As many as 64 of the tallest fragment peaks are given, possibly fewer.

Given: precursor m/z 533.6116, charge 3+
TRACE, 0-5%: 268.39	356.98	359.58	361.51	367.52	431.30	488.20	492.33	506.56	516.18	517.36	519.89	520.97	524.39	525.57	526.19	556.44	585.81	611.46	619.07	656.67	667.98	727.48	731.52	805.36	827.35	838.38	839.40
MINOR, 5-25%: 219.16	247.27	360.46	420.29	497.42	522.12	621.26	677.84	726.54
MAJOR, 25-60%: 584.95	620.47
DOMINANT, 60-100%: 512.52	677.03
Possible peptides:
#1 M(+15.99)VLAGAGGVDHSEIVK	0.99
Molecular formula: C68H115N19O23S; Monoisotopic mass: 1597.8134 Da; Precursor error: -0.3 ppm; Explained intensity: 76%; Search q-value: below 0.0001; Source protein: Mitochondrial-processing peptidase subunit beta (BEMITA_LOCUS2702, A0A9P0C9D3); Protein positions: 227-242; Measured neutral mass: 1597.813 Da
Labelled peaks:
219.16	a2+
247.27	b2+
360.46	b3+
361.51	b3+ isotope
431.30	b4+
512.52	b11++ or y10-NH3++
520.97	y10++
584.95	y12++
620.47	y13++
677.03	y14++
726.54	y15++

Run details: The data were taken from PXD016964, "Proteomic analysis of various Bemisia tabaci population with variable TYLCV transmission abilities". The analysed material came from Bemisia tabaci. Sample details: material: whole adult insects; medium: cotton seedlings. Protein digestion was performed with trypsin. The peptides were measured on LTQ Orbitrap Velos. Low-resolution MS/MS; allow 0.5 m/z on fragment masses.